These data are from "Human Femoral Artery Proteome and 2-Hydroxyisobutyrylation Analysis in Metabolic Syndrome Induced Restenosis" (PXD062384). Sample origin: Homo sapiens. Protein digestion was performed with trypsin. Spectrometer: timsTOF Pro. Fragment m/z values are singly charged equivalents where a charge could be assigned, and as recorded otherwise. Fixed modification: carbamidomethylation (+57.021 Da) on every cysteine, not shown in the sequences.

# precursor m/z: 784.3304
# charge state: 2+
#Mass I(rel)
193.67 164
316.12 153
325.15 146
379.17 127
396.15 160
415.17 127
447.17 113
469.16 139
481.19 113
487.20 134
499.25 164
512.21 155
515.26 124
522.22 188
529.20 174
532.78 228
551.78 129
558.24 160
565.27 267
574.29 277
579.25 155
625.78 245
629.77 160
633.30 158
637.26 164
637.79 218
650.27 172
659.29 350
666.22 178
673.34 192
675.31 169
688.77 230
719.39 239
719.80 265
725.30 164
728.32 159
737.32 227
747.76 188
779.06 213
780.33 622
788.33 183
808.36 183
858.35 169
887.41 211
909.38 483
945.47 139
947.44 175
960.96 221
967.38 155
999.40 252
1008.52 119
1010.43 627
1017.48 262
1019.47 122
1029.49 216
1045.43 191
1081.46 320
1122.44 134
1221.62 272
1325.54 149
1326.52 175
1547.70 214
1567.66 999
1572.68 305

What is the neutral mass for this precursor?
1566.646 Da [(m/z − 1.00728) × 2].

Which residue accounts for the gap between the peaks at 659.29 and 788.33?
Here the gap is 129.04, a match for glutamate (E) with its residue mass of 129.04.

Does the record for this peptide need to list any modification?
Yes, this peptide carries oxidation on M12.

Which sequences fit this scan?
ELDEATESNEAM(+15.99)GR [very strong]

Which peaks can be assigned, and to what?
379.17 -> y3 | 487.20 -> b4 | 515.26 -> y5-CH4SO | 558.24 -> b5 | 579.25 -> y5 | 659.29 -> b6 | 719.80 -> y13++ | 780.33 -> y7 | 788.33 -> b7 | 909.38 -> y8 | 1010.43 -> y9 | 1081.46 -> y10 | 1325.54 -> y12

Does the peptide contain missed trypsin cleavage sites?
No, none.

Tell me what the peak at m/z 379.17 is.
The identity of the m/z 379.17 peak is y3: the last 3 residues (MGR), charge 1+.